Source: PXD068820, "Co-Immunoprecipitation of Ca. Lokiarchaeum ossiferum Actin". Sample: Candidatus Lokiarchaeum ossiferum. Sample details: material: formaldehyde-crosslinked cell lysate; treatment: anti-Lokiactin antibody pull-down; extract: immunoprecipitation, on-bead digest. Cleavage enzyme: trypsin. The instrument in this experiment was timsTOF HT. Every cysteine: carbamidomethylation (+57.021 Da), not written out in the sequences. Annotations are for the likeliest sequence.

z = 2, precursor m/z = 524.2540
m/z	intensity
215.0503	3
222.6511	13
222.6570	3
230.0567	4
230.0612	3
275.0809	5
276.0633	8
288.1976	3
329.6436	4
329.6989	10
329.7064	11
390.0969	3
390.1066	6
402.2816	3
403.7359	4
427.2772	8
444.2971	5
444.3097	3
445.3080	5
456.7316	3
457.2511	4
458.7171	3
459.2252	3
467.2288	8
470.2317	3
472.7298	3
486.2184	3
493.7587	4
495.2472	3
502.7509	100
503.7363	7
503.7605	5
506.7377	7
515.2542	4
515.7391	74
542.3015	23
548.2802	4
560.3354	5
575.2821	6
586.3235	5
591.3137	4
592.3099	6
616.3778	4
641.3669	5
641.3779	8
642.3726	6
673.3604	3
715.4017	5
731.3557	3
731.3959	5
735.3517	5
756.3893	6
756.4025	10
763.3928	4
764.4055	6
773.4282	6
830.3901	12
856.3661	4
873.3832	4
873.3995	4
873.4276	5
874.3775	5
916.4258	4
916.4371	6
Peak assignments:
444.3097  y3
329.7064  y5^2
773.4282  y6
467.2288  y7^2
275.0809  b2
390.1066  b3
873.3832  b7
427.2772  y3-17
542.3015  y4-17
641.3779  y5-17
756.4025  y6-17
916.4258  y7-17
458.7171  y7-17^2
856.3661  b7-17
515.2542  prec-18^2
515.7391  prec-17^2
Match: [Carbamyl]-ACDVDLRR
Confidence in the match: strong
Mods: carbamylation on the N-terminus | Formula: C40H70N16O15S | Precursor mass error: +0.7 ppm | Matched intensity: 35% | Bond coverage: 5 of 7 | Source protein: Actin, cytoplasmic 2 (NEF87_003313, A0ABY6HUK8) | Position in protein: 287-294 | Protein's organism: Candidatus Lokiarchaeum | Observed mass: 1046.493 Da